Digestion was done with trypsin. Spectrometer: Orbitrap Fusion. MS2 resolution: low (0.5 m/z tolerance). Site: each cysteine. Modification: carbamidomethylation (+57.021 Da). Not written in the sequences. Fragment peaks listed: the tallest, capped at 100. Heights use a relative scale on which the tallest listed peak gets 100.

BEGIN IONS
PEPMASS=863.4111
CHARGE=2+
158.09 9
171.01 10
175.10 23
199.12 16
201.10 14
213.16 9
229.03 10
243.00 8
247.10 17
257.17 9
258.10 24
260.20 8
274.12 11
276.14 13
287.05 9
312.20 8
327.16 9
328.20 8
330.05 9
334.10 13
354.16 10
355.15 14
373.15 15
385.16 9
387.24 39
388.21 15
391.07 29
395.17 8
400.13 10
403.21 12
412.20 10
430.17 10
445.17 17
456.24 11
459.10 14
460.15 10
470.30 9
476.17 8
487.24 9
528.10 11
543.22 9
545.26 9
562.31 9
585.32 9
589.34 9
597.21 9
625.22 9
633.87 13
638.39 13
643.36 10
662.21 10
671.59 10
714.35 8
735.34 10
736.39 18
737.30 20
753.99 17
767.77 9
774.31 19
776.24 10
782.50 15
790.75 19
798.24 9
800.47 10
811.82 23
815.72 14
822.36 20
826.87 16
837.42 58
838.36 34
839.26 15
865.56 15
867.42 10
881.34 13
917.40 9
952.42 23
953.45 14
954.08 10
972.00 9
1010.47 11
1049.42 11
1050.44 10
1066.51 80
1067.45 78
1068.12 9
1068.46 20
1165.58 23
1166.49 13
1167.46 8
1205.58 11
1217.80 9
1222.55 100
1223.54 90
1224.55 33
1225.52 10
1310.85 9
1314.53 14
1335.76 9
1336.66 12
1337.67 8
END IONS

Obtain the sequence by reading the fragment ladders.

Precursor: m/z 863.4111; charge: 2+; neutral mass: 1724.808 Da.

Beginning at water plus a proton (19.018), read the y ions from the C-terminus:
y1 175.10: +156.08 = R
y2 274.12: +99.02 = V
y3 387.24: +113.12 = L/I
y(n) 736.39: +349.15 = a gap, perhaps W + Y
y(n) 837.42: +101.03 = T
y(n) 952.42: +115.00 = D
y(n) 1066.51: +114.09 = N
y(n) 1165.58: +99.07 = V
y(n) 1222.55: +56.97 = G
y(n) 1335.76: +113.21 = L/I
Gap from the last y ion to MH+: 390.05 = a gap, left open

Stepping through the b ions from the N-terminus, beginning from a proton (1.007):
b(n) 276.14: +275.13 = a gap, perhaps C(+57.02) + D, or F + K/Q, or K/Q + M(+15.99)
b(n) 391.07: +114.93 = D
b(n) 774.31: +383.24 = a gap, left open

So far the sequence reads [275.13]DLGVNDT[349.15]LVR, with masses in place of the unread parts. L = Leu or Ile.

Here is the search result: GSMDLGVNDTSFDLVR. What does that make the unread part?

GSM weighs 275.094, for the gap of 275.13.
SFD weighs 349.127, for the gap of 349.15.
Calculated mass 1724.804 Da; observed 1724.808 Da.

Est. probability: 99%
Fragment ions:
ion	m/z
y11	1222.55
y11 iso1	1223.54
y9	1066.51
y7	837.42
y3	387.24
y7 iso1	838.36
b4	391.07
b3-H2O	258.10
y8	952.42
y10	1165.58
y1	175.10
b8	774.31
y6	736.39
b4-H2O	373.15
y8 iso1	953.45
y10 iso1	1166.49
b3	276.14
y9-NH3 or a11	1049.42
y11-NH3	1205.58
y2	274.12
y2-NH3	257.17
y12	1335.76
y1-NH3	158.09
b6-H2O	543.22
a5	476.17